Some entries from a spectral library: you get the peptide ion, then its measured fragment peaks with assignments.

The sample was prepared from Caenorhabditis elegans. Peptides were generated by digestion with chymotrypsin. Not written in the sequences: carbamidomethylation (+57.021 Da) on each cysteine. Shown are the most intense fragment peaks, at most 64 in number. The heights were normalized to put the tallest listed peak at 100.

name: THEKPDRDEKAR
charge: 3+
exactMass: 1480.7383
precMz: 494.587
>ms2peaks
129.1023 | 100
145.9545 | 8
147.4868 | 7
151.5230 | 7
161.1595 | 8
167.0930 | 9
167.7557 | 8
174.1781 | 8
175.1192 | 22 "y1"
193.1190 | 9
195.0879 | 21
219.4121 | 9
231.1785 | 9
239.1145 | 30 "b2"
271.6424 | 10
276.5175 | 10
356.9049 | 25
379.9043 | 9
387.7151 | 16 "y6(2+)"
401.9247 | 11
405.6911 | 9
409.2208 | 11
436.5649 | 10
446.9093 | 12
462.6082 | 14
471.9413 | 9
474.5963 | 22
484.7050 | 9
488.5992 | 26
500.2676 | 11
549.2943 | 11 "y9-NH3(2+)"
568.0402 | 9
579.9370 | 11
594.3261 | 13
613.8123 | 22 "y10-NH3(2+)"
654.3290 | 11
731.1829 | 11
970.4587 | 12
986.5036 | 27 "y8"
1054.6792 | 11
1111.5605 | 10
1114.5995 | 32 "y9"
1243.6421 | 90 "y10"
1310.4037 | 10
1324.7035 | 14
1380.7043 | 36 "y11"
1418.7177 | 10
1428.6936 | 9
1435.7435 | 25
1448.7560 | 16
1464.7775 | 62
//
Probability: 99%

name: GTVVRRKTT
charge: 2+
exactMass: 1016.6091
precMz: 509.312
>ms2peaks
100.8681 | 2
101.7515 | 2
113.0711 | 2
113.9324 | 2
120.6293 | 2
125.7047 | 2
129.1023 | 11
131.0814 | 7 "a2"
152.2125 | 2
156.0768 | 4
159.0765 | 9 "b2"
178.2961 | 3
203.1026 | 4 "y2-H2O"
212.1397 | 4
221.1138 | 4 "y2"
240.1346 | 11 "b3-H2O"
248.7904 | 3
258.1449 | 4 "b3"
269.1599 | 5
305.0103 | 3
321.2148 | 3
349.2090 | 3 "y3"
355.1232 | 4
371.2416 | 3
385.2317 | 3
387.7139 | 3
390.7449 | 4 "b7-NH3(2+)"
408.2655 | 7
411.6189 | 3
416.1123 | 3
427.2743 | 6
430.2762 | 3 "y7(2+)"
435.7854 | 4
437.7804 | 4
448.8814 | 11
469.8032 | 5
472.2902 | 5 "y8-NH3(2+)"
493.9365 | 14
494.2711 | 4
505.3103 | 10 "y4"
513.3139 | 5 "b5"
523.3473 | 9
609.3817 | 3
622.4165 | 3
627.3972 | 6
644.3870 | 7 "y5-NH3"
650.4116 | 4
669.4165 | 6 "b6"
699.4282 | 6
743.4556 | 12 "y6-NH3"
780.4855 | 6 "b7-NH3"
797.5118 | 23 "b7"
836.5178 | 6
842.5228 | 11 "y7-NH3"
854.5693 | 13
862.5364 | 3
880.5486 | 10 "b8-H2O"
898.5586 | 9 "b8"
911.5917 | 8
916.5714 | 100
955.6183 | 55
973.5924 | 32
982.5720 | 15
999.6096 | 32
//
Probability: 99%

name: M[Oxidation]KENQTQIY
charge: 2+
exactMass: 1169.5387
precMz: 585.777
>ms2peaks
110.0715 | 10
129.0661 | 7
129.1022 | 58
136.0760 | 35 "imm(Y)"
141.1025 | 12
147.9221 | 7
158.0929 | 8
165.0551 | 30
169.0976 | 28
175.1194 | 100
182.0816 | 66 "y1"
183.1494 | 8
195.0768 | 7
211.1447 | 8
212.1034 | 12
214.1556 | 8
226.0832 | 6
230.1141 | 22
239.1507 | 12
243.1098 | 8
257.1611 | 10
264.1715 | 7
276.1378 | 18 "b2"
282.1820 | 14
287.1362 | 13
295.1659 | 30 "y2"
304.1625 | 9
310.1476 | 7
315.6316 | 8 "b5-NH3(2+)"
340.1880 | 10
372.1530 | 7 "int(ENQ)"
383.1833 | 9
400.2197 | 7
405.1818 | 14 "b3"
411.2252 | 22
412.6668 | 7
428.2517 | 8
454.2663 | 7
472.2162 | 6 "int(NQTQ)"
497.2736 | 20
514.3000 | 11
519.2242 | 12 "b4"
525.3030 | 11
526.0007 | 8
536.2513 | 15
566.2603 | 8
567.3265 | 28
583.2854 | 9 "b5-CH4SO"
630.2574 | 9 "b5-NH3"
647.2840 | 39 "b5"
666.3220 | 8
696.2687 | 13
713.2952 | 37
730.3204 | 54 "b6-H2O"
740.3241 | 7
747.3483 | 15
748.3328 | 22 "b6"
765.3563 | 11
777.3536 | 6
794.3774 | 7
812.3920 | 22 "b7-CH4SO"
841.3544 | 22
858.3796 | 20 "b7-H2O"
876.3887 | 36 "b7"
//
Probability: 99%